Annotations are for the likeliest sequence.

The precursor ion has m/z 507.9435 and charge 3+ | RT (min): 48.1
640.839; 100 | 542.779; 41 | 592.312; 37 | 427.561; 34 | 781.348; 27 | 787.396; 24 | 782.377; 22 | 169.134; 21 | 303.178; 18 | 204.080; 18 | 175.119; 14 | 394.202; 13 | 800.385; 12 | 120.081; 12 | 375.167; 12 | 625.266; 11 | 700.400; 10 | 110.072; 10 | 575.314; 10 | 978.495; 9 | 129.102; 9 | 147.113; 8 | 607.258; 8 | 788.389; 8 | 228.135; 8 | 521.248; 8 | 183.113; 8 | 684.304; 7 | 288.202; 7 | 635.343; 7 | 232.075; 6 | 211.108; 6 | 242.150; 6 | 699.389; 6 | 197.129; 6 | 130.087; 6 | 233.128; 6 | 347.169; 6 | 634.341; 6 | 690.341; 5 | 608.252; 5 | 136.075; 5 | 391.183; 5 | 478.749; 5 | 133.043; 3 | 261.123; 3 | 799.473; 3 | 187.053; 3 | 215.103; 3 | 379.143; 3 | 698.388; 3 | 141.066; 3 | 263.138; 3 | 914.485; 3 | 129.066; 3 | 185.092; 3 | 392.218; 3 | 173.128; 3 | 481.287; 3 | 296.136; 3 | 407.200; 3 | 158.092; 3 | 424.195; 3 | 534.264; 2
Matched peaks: 175.119 (y1 +R) | 303.178 (y2 +Q) | 800.385 (y7) | 478.749 (y8 2+ +R) | 542.779 (y9 2+ +Q) | 592.312 (y10 2+ +V) | 640.839 (y11 2+ +P) | 427.561 (y11 3+) | 129.066 (b2 +AG) | 242.150 (b3 +L) | 158.092 (y1-NH3) | 782.377 (y7-H2O) | 534.264 (y9-NH3 2+) | 481.287 (int(PVQR))
Call: AGLPVQRPEAAEQR [0.99]
Modified residues: none; Formula: C64H108N22O21; Calculated mass: 1520.8059 Da; Backbone bonds with an ion: 8 of 13; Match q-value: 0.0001; Stretches of unproven order: A1-G2, P8-E12

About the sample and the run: The sample analysed here came from Mus musculus. Experimental condition: strain: 4T1; tumor type: breast cancer; extract: membrane-enriched fraction. Cleaved with trypsin. Recorded with HCD fragmentation (instrument: Q Exactive).